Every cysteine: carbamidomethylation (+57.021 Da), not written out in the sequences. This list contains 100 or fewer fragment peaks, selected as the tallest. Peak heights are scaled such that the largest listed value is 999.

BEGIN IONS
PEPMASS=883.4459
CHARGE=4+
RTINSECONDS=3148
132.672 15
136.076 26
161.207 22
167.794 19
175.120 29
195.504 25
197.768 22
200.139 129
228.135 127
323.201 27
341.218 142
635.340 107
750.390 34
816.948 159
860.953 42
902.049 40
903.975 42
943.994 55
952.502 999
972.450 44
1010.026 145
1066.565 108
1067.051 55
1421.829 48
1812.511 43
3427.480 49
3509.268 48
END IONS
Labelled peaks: 175.120 (y1 +R), 816.948 (y13++), 903.975 (y15++ +SS), 952.502 (y16++ +P), 635.340 (y16+++), 1010.026 (y17++ +D), 1066.565 (y18++ +L), 228.135 (b2 +NL), 341.218 (b3 +L), 750.390 (b6 +FFD), 943.994 (y16-NH3++), 200.139 (a2), 136.076 (imm. Y)
Suggested sequence: NLLFFDLGYDNSLDPSSPQVQEHILEVERR
Conf.: fairly high
Chemical formula: C157H240N42O51; Calculated mass: 3529.7478 Da; Precursor mass error: +1.9 ppm; Intensity explained: 81%; Bond coverage: 9 of 29; Measured neutral mass: 3529.754 Da; Order not shown by the fragments: N1-L2, F4-D6, L7-S12, P18-R29

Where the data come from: Organism of origin: Homo sapiens. Digestion enzyme: trypsin. Precursors were fragmented using HCD.